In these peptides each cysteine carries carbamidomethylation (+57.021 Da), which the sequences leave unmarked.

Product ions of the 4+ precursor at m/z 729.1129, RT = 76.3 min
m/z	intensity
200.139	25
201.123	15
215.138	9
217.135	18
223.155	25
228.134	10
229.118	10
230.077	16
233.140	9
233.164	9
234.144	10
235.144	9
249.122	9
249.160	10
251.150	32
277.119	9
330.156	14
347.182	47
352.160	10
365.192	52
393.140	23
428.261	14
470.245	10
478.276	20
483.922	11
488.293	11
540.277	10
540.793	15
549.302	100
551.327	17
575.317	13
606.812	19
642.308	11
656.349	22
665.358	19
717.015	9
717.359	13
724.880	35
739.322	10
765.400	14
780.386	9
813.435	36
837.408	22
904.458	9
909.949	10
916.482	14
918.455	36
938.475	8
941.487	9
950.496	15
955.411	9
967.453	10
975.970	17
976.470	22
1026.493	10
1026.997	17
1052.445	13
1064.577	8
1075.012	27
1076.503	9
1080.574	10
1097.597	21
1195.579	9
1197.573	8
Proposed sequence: NIHLWTPTDGGSWHVDQRPFVGHTR (0.99)
Modifications: none | Calculated monoisotopic mass: 2912.4219 Da | Precursor error: +0.2 ppm | Backbone bonds with an ion: 13 of 24 | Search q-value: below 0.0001 | Protein match: Glutamate-rich WD repeat-containing protein 1 (GRWD1, Q9BQ67) | Residues: 238-262 | Residues the ladder does not order: N1-I2, W5-T6, G10-W13, Q17-R18, P19-V21, G22-R25
Assignments: a2+ at 200.139 | internal IH-CO at 223.155 | b2+ at 228.134 | internal DGG at 230.077 | internal IH at 251.150 | b3-H2O+ at 347.182 | internal HVD at 352.160 | b3+ at 365.192 | y4+ at 470.245 | b4+ at 478.276 | y9-NH3++ at 540.793 | y9++ at 549.302 | y10++ at 606.812 | y11++ at 656.349 | y19+++ at 717.015 | y12++ at 724.880 | b6+ at 765.400 | y7+ at 813.435 | y16-NH3++ at 909.949 | y16++ at 918.455 | y17-NH3++ at 967.453 | y17++ at 975.970 | y17++ M+1 at 976.470 | y18++ at 1026.493 | y18++ M+1 at 1026.997 | y19++ at 1075.012 | y9-NH3+ at 1080.574 | y9+ at 1097.597

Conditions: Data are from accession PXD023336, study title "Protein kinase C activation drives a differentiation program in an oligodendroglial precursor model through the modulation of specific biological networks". The sample analysed here came from Homo sapiens. Sample details: strain: MO3.13 oligodendroglial cell line; material: cells; treatment: untreated control; medium: DMEM high glucose with 10% FBS. Proteins were subjected to digestion with trypsin. Peptides were fragmented with HCD and the spectra were recorded on Q Exactive.